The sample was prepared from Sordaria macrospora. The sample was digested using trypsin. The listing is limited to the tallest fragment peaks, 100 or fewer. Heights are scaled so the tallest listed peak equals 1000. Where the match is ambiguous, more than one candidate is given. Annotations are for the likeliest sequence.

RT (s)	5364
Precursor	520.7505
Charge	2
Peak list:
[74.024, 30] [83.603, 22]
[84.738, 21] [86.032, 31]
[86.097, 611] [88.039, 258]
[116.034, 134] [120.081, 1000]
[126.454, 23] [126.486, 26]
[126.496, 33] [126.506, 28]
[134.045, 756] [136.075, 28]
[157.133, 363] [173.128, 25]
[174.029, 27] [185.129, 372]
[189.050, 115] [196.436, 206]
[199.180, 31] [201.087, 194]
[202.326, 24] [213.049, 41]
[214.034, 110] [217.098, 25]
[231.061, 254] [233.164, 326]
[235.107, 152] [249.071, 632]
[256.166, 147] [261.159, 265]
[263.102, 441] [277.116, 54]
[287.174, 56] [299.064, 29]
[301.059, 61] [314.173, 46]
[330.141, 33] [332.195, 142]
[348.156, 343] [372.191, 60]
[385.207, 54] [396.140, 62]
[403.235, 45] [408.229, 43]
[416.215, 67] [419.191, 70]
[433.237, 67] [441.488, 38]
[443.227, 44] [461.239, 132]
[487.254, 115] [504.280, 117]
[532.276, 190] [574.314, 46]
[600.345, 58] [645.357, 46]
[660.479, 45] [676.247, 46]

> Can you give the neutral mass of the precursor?
1039.486 Da. Working: subtract the proton mass 1.00728 from the m/z, then multiply by 2.

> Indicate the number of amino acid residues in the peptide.
A total of 9 residues.

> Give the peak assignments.
  134.045 y1
  249.071 y2
  396.140 y3
  185.129 b2
  256.166 b3
  385.207 b4
  532.276 b5
  645.357 b6
  116.034 y1-H2O
  231.061 y2-H2O
  157.133 a2
  504.280 a5
  201.087 int AE
  233.164 int FL-CO
  235.107 int FD-CO
  261.159 int FL
  263.102 int FD
  277.116 int EF
  314.173 int LAE
  348.156 int AEF
  408.229 int FLF
  461.239 int LAEF
  86.097 immonium L/I
  88.039 immonium D
  120.081 immonium F

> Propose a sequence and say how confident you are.
* ALAEFLFDD (prob. 99%)

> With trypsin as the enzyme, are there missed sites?
There are none.

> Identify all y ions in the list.
y1, y2 and y3.

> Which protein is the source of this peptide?
Clp R domain-containing protein (SMACR_08097, A0A8S8ZQW4), residues 647 to 655.